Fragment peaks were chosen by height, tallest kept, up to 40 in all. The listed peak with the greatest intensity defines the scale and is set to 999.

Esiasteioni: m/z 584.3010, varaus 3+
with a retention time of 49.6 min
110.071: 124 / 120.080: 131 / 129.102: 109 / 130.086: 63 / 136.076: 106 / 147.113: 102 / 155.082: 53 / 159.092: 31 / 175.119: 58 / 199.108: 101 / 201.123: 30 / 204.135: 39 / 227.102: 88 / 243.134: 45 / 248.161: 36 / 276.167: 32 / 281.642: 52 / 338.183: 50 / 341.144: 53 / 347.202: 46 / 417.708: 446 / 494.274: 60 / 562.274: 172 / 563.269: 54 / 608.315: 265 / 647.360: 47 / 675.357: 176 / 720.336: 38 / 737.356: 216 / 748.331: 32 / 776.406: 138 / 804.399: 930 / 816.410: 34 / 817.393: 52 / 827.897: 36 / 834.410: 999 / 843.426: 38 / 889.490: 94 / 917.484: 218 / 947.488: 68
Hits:
#1 NRYQLEIPENFATR (0.99)
Precursor mass error: +0.8 ppm
Share of listed intensity explained: 86%
Order taken from the database: N1-Q4
Peak annotations: F immonium (120.080) | Y immonium (136.076) | y1 (175.119) | int. PE-CO (199.108) | int. PE (227.102) | int. LE (243.134) | y2 (276.167) | b4++ (281.642) | b5++ (338.183) | int. PEN (341.144) | y3 (347.202) | y7++ (417.708) | y4 (494.274) | b4 (562.274) | y5 (608.315) | a5 (647.360) | b5 (675.357) | y6-NH3 (720.336) | y6 (737.356) | a6 (776.406) | b6 (804.399) | y7-NH3 (817.393) | y7 (834.410) | a7 (889.490) | b7 (917.484) | y8 (947.488)

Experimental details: The study's record names Homo sapiens and Mus musculus. Conditions of this sample: strain: C57BL/6; material: cerebellum; genotype: wild type; extract: whole tissue lysate (8 M urea); method: Orbitrap Exploris 480. The peptides result from digestion with trypsin. These are HCD spectra.